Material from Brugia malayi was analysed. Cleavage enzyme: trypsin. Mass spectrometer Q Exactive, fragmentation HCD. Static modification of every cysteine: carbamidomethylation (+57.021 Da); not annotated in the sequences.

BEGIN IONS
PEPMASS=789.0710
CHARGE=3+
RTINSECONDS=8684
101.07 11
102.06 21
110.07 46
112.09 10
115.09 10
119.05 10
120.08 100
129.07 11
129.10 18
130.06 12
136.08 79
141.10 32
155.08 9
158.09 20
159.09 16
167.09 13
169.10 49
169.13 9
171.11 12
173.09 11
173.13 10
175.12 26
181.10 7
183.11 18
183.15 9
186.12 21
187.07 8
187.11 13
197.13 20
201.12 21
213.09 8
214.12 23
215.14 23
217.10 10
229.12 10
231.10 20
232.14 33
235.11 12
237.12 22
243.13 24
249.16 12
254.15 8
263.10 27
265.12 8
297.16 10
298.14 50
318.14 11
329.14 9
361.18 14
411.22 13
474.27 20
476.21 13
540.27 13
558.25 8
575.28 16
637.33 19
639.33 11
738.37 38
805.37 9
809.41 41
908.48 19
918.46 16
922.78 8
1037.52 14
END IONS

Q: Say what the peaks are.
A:
ion	m/z
y(1)	175.12
y(2)	232.14
y(3)	361.18
y(3)^2	181.10
y(4)	474.27
y(5)	637.33
y(6)	738.37
y(7)	809.41
y(8)	908.48
y(9)	1037.52
b(2)	263.10
b(4)	476.21
b(5)	575.28
b(7)	805.37
b(8)	918.46
y(1)-17	158.09
b(5)-17	558.25
a(2)	235.11
int(PA-28)	141.10
int(AT-18)	155.08
int(PA)	169.10
int(VA)	171.11
int(AT)	173.09
int(VT-28)	173.13
int(VT-18)	183.11
int(VN-28)	186.12
int(EG)	187.07
int(VT)	201.12
int(TE-18)	213.09
int(VN)	214.12
int(EL-28)	215.14
int(EV)	229.12
int(TE)	231.10
int(TY-28)	237.12
int(EL)	243.13
int(TY)	265.12
int(PAE)	298.14
int(DVN)	329.14
int(ELPA)	411.22
int(PAEIE)	540.27
int(PAEIEV)	639.33
immonium E	102.06
immonium R-17	112.09
immonium F	120.08
immonium Y	136.08

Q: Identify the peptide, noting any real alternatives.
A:
1. FDVNVTELPAEIEVATYIEGR | 99%

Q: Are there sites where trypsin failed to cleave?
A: No missed cleavages.

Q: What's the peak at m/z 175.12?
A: Identity of m/z 175.12: y(1) - the last residue (R), charge 1+.